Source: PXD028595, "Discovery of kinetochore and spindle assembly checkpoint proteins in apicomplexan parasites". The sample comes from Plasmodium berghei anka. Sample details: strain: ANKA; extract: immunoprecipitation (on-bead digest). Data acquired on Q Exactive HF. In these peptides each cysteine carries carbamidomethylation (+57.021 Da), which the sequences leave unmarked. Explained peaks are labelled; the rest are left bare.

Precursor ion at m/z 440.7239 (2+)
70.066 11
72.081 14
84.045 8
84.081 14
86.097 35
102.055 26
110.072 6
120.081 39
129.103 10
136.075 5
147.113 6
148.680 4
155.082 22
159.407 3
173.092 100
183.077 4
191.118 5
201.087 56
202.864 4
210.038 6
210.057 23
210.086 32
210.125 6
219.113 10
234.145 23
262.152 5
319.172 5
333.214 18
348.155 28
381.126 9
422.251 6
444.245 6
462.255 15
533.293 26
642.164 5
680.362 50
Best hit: unassigned